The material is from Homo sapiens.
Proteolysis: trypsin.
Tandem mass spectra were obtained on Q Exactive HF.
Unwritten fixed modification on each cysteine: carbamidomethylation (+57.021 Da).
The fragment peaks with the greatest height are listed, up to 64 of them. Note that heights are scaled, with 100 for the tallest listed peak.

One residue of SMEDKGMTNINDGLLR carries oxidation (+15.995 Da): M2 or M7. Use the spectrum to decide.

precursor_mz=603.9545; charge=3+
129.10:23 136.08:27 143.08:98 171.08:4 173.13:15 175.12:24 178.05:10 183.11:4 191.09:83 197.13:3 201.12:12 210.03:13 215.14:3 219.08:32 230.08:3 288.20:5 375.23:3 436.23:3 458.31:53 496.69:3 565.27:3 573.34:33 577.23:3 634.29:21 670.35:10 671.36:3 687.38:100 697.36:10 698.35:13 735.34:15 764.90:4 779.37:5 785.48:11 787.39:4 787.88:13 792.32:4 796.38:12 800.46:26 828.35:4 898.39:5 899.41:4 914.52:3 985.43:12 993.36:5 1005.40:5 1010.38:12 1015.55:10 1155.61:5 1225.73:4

M7 is the modified position, so the peptide reads SMEDKGM[Oxidation]TNINDGLLR. A fit to b2 at 219.08 and y14 2+ at 796.38 is obtained with M7 and not with M2.

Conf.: very high
Peak assignments:
y1: 175.12
a2: 191.09
b2: 219.08
int ND: 230.08
y2: 288.20
y4: 458.31
b9-H2O 2+: 496.69
y5: 573.34
y6-NH3: 670.35
y6: 687.38
y14-H2O 2+: 787.39
y14-NH3 2+: 787.88
y14 2+: 796.38
y7: 800.46
b9-NH3: 993.36
b9: 1010.38
y9: 1015.55
y11-CH4SO: 1155.61